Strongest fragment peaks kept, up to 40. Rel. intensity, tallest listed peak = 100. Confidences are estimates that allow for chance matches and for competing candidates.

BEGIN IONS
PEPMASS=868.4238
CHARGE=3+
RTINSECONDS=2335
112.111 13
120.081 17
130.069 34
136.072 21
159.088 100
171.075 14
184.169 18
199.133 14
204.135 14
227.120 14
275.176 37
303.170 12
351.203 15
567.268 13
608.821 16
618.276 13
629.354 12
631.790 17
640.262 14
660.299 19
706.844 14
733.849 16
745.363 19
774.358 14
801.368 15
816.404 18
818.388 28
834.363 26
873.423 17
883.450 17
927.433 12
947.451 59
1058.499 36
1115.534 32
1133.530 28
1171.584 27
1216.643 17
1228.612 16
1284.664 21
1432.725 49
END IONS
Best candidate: SM[Oxidation]GGKEDLIWE[Carbamidomethyl]LLNQAQEHFGK
Est. probability: 0.40
Not ruled out: other (confidence 0.60)
Observed mass: 2602.250 Da
Interpreted peaks:
b9+: 947.45
y9+: 1058.50
b10+: 1133.53
y10+: 1171.58
b8+: 834.36
y11+: 1284.66
y6+: 745.36
b11++: 660.30
y7+: 816.40
b9-CH4SO+: 883.45
immonium F: 120.08
y3+: 351.20
y2+: 204.14
b2-CH4SO+: 171.08
b10++: 567.27
y8-NH3+: 927.43

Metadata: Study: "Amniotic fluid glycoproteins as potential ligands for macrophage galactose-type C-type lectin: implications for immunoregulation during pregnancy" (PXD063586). Source organism: Homo sapiens. The study tests whether human amniotic fluid glycoproteins bind the macrophage galactose-type C-type lectin (MGL, CLEC10A), a possible immunoregulatory route during pregnancy. Amniotic fluid proteins were isolated by MGL pull-down and by the GalNAc-binding lectins WFL and VVL, and identified by LC-MS/MS. MGL-isolated proteins were also separated by gel into fractions. The sample: material: amniotic fluid. Proteolysis was carried out with trypsin. Instrument | Orbitrap Exploris 480.